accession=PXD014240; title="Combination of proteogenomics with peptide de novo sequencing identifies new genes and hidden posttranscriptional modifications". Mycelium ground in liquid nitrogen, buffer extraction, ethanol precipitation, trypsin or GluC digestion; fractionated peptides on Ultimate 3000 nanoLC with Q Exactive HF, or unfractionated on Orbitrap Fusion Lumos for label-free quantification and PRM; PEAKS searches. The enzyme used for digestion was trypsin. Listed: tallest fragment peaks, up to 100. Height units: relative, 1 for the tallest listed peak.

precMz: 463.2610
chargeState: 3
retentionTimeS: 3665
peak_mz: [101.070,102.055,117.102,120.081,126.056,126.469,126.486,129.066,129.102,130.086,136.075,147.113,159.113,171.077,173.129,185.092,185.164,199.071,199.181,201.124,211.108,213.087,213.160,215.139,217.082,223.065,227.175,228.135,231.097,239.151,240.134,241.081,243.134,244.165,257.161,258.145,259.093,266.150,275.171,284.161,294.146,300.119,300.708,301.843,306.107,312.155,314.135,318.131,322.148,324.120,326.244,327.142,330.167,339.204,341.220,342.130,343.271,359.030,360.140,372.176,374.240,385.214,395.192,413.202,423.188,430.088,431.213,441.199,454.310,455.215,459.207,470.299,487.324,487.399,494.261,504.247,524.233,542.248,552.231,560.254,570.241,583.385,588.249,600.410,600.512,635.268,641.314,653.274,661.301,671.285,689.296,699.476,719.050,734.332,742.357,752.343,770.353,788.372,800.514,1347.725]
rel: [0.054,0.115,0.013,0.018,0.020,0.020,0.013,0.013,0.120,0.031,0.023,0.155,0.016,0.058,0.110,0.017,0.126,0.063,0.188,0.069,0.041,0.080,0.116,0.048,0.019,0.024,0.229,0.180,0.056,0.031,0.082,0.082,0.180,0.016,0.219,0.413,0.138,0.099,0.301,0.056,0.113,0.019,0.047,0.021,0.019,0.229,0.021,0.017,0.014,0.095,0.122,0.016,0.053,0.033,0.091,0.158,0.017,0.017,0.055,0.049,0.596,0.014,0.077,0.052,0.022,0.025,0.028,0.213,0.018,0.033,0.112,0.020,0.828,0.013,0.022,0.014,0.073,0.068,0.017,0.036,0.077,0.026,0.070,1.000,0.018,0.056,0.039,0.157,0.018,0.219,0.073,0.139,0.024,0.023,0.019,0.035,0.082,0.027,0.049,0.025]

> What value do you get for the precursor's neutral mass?
1386.761 Da, from (m/z − 1.00728) × 3.

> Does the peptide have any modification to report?
No reportable modification.

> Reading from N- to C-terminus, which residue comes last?
Lysine (K)

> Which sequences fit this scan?
ESLEETVLLVQK
Probability correct: 99%

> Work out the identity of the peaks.
- 600.410: y5
- 487.324: y4
- 374.240: y3
- 258.145: y2-NH3
- 275.171: y2
- 227.175: int(LL)
- 312.155: b3-H2O
- 257.161: y2-H2O
- 671.285: b6-H2O
- 441.199: b4-H2O
- 199.181: int(LL-CO)
- 243.134: int(LE)
- 228.135: int(VQ)
- 342.130: int(EET-H2O)
- 147.113: y1
- 699.476: y6
- 259.093: int(EE)
- 185.164: int(VL-CO)
- 326.244: int(VLL)
- 129.102: y1-H2O
- 213.160: int(VL)
- 102.055: a1
- 459.207: b4
- 173.129: int(SL-CO)
- 341.220: int(LVQ)
- 241.081: int(EE-H2O)
- 770.353: b7-H2O
- 213.087: int(ET-H2O)
- 570.241: b5-H2O
- 689.296: b6
- 588.249: b5
- 201.124: int(SL)
- 199.071: b2-H2O
- 231.097: int(ET)
- 360.140: int(EET)
- 101.070: Q immonium
- 330.167: b3
- 372.176: int(LEE)
- 800.514: y7
- 215.139: int(LE-CO)
- 300.708: y5^2
- 560.254: a5
- 130.086: y1-NH3
- 431.213: a4
- 788.372: b7
- 583.385: y5-NH3
- 470.299: y4-NH3
- 217.082: b2
- 661.301: a6
- 244.165: y4^2

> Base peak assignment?
The peak at m/z 600.410 is assigned to y5, which represents the last 5 residues (LLVQK), charge 1+.

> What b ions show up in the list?
b2, b3, b4, b5, b6 and b7.

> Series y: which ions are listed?
y1, y2, y3, y4, y5, y6 and y7.